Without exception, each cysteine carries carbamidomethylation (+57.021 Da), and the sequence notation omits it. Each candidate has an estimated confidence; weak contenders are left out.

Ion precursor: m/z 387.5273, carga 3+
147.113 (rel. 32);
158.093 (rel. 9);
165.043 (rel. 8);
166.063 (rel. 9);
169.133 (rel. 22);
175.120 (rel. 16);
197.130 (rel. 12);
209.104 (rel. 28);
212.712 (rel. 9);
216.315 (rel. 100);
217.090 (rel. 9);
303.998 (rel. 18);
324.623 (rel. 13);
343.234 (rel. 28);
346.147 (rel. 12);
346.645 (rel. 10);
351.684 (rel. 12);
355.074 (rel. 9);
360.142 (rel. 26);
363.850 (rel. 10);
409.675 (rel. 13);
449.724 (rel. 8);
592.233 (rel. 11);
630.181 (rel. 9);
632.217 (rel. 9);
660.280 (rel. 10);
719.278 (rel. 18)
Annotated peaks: 147.113 y1+, 343.234 y3+, 363.850 y9+++, 209.104 b2+, 719.278 b6+, 360.142 b6++, 409.675 b7++
Putative peptide: AHEEDHVPVK - very likely
Calculated mass: 1159.5622 Da
Intensity explained: 33%
Bonds covered: 5 of 9
Observed mass: 1159.560 Da
Stretches of unproven order: E3-H6, P8-V9

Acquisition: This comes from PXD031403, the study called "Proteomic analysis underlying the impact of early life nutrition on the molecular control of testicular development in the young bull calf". The origin of the sample is Bos taurus. Sample details: material: testes parenchyma. The digesting enzyme was trypsin. Recorded with HCD fragmentation (instrument: Q Exactive).